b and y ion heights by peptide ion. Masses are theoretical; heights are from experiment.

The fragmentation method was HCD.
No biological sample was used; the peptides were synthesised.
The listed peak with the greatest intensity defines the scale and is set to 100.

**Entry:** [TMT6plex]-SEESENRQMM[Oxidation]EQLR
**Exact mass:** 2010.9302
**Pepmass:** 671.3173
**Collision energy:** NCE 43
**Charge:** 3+
| M/Z | RA | ion |
| --- | --- | --- |
| 175.1190 | 100 | y1 |
| 288.2030 | 15 | y2 |
| 317.2022 | 15 | b1 |
| 416.2616 | 30 | y3 |
| 446.2448 | 33 | b2 |
| 531.2567 | 28 | b7++ |
| 545.3042 | 17 | y4 |
| 575.2874 | 46 | b3 |
| 595.2859 | 23 | b8++ |
| 660.8062 | 16 | b9++ |
| 662.3195 | 31 | b4 |
| 692.3396 | 2 | y5 |
| 734.3239 | 2 | b10++ |
| 791.3621 | 28 | b5 |
| 798.8452 | 3 | b11++ |
| 823.3801 | 3 | y6 |
| 905.4050 | 10 | b6 |
END

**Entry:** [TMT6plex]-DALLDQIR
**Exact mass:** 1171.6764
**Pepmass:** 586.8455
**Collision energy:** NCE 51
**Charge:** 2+
| M/Z | RA | ion |
| --- | --- | --- |
| 175.1190 | 89 | y1 |
| 288.2030 | 10 | y2 |
| 345.1971 | 90 | b1 |
| 416.2343 | 100 | b2 |
| 529.3184 | 88 | b3 |
| 531.2885 | 4 | y4 |
| 642.4024 | 14 | b4 |
| 644.3726 | 8 | y5 |
| 757.4293 | 30 | b5 |
| 828.4938 | 8 | y7 |
END

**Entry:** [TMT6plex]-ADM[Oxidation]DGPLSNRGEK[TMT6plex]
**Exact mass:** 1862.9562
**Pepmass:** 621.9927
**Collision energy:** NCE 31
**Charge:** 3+
| M/Z | RA | ion |
| --- | --- | --- |
| 301.2073 | 2 | b1 |
| 376.2757 | 4 | y1 |
| 416.2343 | 8 | b2 |
| 416.7455 | 2 | y5++ |
| 505.3183 | 1 | y2 |
| 562.3398 | 6 | y3 |
| 565.3300 | 1 | y8++ |
| 593.8407 | 100 | y9++ |
| 651.3542 | 3 | y10++ |
| 651.8191 | 3 | b10++ |
| 678.2966 | 26 | b4 |
| 724.8719 | 7 | y11++ |
| 735.3181 | 4 | b5 |
| 744.8511 | 1 | b12++ |
| 782.3854 | 2 | y12++ |
| 945.4549 | 2 | b7 |
END

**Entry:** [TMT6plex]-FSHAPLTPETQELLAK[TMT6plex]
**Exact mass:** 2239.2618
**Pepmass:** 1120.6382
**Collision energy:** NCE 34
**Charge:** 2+
| M/Z | RA | ion |
| --- | --- | --- |
| 376.2757 | 27 | y1 |
| 377.2386 | 15 | b1 |
| 447.3128 | 26 | y2 |
| 464.2707 | 24 | b2 |
| 560.3969 | 17 | y3 |
| 601.3296 | 66 | b3 |
| 629.3662 | 2 | y9++ |
| 672.3667 | 100 | b4 |
| 673.4810 | 13 | y4 |
| 719.8801 | 2 | b11++ |
| 769.4194 | 3 | b5 |
| 784.4013 | 10 | b12++ |
| 802.5236 | 5 | y5 |
| 820.4771 | 2 | y13++ |
| 840.9434 | 4 | b13++ |
| 882.5035 | 13 | b6 |
| 889.0065 | 3 | y14++ |
| 897.4854 | 2 | b14++ |
| 930.5822 | 4 | y6 |
| 932.5225 | 3 | y15++ |
| 983.5512 | 18 | b7 |
| 1031.6299 | 8 | y7 |
| 1160.6724 | 1 | y8 |
| 1209.6465 | 3 | b9 |
| 1257.7252 | 39 | y9 |
| 1358.7728 | 10 | y10 |
| 1438.7528 | 2 | b11 |
| 1471.8569 | 2 | y11 |
| 1568.9097 | 43 | y12 |
| 1639.9468 | 7 | y13 |
| 1680.8794 | 2 | b13 |
| 1777.0057 | 1 | y14 |
| 1793.9635 | 1 | b14 |
END

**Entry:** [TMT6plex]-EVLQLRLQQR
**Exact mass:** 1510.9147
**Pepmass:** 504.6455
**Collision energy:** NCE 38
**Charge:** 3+
| M/Z | RA | ion |
| --- | --- | --- |
| 175.1190 | 60 | y1 |
| 303.1775 | 12 | y2 |
| 350.7143 | 5 | y5++ |
| 359.2128 | 36 | b1 |
| 407.2563 | 5 | y6++ |
| 431.2361 | 26 | y3 |
| 458.2812 | 100 | b2 |
| 471.2856 | 5 | y7++ |
| 484.8082 | 36 | b6++ |
| 527.8276 | 12 | y8++ |
| 541.3502 | 10 | b7++ |
| 544.3202 | 50 | y4 |
| 571.3653 | 71 | b3 |
| 577.3618 | 38 | y9++ |
| 605.3795 | 43 | b8++ |
| 669.4088 | 29 | b9++ |
| 699.4238 | 33 | b4 |
| 700.4213 | 12 | y5 |
| 812.5079 | 5 | b5 |
| 813.5054 | 2 | y6 |
END

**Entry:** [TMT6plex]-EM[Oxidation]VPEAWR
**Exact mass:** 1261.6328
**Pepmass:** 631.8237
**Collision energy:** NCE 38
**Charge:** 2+
| M/Z | RA | ion |
| --- | --- | --- |
| 175.1190 | 100 | y1 |
| 359.2128 | 53 | b1 |
| 361.1983 | 8 | y2 |
| 432.2354 | 84 | y3 |
| 506.2482 | 18 | b2 |
| 605.3166 | 34 | b3 |
| 658.3307 | 48 | y5 |
| 757.3992 | 19 | y6 |
| 831.4120 | 18 | b5 |
| 902.4491 | 17 | b6 |
| 904.4346 | 2 | y7 |
| 1088.5284 | 3 | b7 |
END

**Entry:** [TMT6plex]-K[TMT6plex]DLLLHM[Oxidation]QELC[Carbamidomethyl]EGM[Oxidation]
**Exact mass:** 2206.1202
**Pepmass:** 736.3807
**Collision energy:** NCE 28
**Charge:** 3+
| M/Z | RA | ion |
| --- | --- | --- |
| 166.0532 | 98 | y1 |
| 223.0747 | 100 | y2 |
| 294.2177 | 2 | b1++ |
| 351.7312 | 32 | b2++ |
| 352.1173 | 19 | y3 |
| 408.2732 | 7 | b3++ |
| 464.8152 | 17 | b4++ |
| 512.1479 | 47 | y4 |
| 521.3572 | 28 | b5++ |
| 587.4281 | 3 | b1 |
| 589.8867 | 52 | b6++ |
| 625.2320 | 13 | y5 |
| 663.4044 | 30 | b7++ |
| 702.4550 | 10 | b2 |
| 727.4337 | 32 | b8++ |
| 791.9550 | 90 | b9++ |
| 815.5391 | 4 | b3 |
| 848.4970 | 84 | b10++ |
| 882.3332 | 2 | y7 |
| 928.5123 | 29 | b11++ |
| 993.0336 | 51 | b12++ |
| 1021.5444 | 26 | b13++ |
| 1041.7073 | 12 | b5 |
| 1178.7661 | 4 | b6 |
END

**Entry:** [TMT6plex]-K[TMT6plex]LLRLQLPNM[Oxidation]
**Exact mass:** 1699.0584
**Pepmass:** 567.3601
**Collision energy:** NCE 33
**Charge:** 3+
| M/Z | RA | ion |
| --- | --- | --- |
| 166.0532 | 39 | y1 |
| 280.0962 | 14 | y2 |
| 294.2177 | 8 | b1++ |
| 350.7597 | 6 | b2++ |
| 377.1489 | 53 | y3 |
| 407.3018 | 7 | b3++ |
| 485.3523 | 7 | b4++ |
| 490.2330 | 5 | y4 |
| 541.8943 | 7 | b5++ |
| 605.9236 | 80 | b6++ |
| 662.4656 | 100 | b7++ |
| 710.9921 | 6 | b8++ |
| 768.0135 | 83 | b9++ |
END

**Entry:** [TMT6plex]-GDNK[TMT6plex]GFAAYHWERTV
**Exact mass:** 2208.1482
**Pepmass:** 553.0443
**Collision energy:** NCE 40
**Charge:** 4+
| M/Z | RA | ion |
| --- | --- | --- |
| 110.0706 | 80 | imm. H |
| 118.0863 | 2 | y1 |
| 219.1339 | 2 | y2 |
| 287.1917 | 2 | b1 |
| 375.2350 | 10 | y3 |
| 402.2186 | 15 | b2 |
| 414.2116 | 18 | y6++ |
| 437.2634 | 8 | b4++ |
| 465.7741 | 50 | b5++ |
| 495.7432 | 2 | y7++ |
| 504.2776 | 23 | y4 |
| 507.2734 | 2 | b10+++ |
| 516.2615 | 3 | b3 |
| 539.3083 | 56 | b6++ |
| 574.8268 | 97 | b7++ |
| 610.3454 | 100 | b8++ |
| 690.3569 | 69 | y5 |
| 691.8771 | 28 | b9++ |
| 760.4066 | 2 | b10++ |
| 827.4158 | 23 | y6 |
| 990.4792 | 5 | y7 |
| 1061.5164 | 6 | y8 |
| 1132.5535 | 2 | y9 |
| 1148.6465 | 2 | b7 |
| 1219.6836 | 2 | b8 |
END

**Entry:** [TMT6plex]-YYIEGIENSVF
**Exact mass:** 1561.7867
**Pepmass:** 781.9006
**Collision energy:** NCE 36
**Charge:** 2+
| M/Z | RA | ion |
| --- | --- | --- |
| 166.0863 | 4 | y1 |
| 265.1547 | 3 | y2 |
| 393.2336 | 11 | b1 |
| 556.2969 | 27 | b2 |
| 669.3809 | 30 | b3 |
| 798.4235 | 31 | b4 |
| 855.4450 | 100 | b5 |
| 968.5291 | 35 | b6 |
| 1097.5717 | 21 | b7 |
| 1211.6146 | 5 | b8 |
| 1298.6466 | 1 | b9 |
END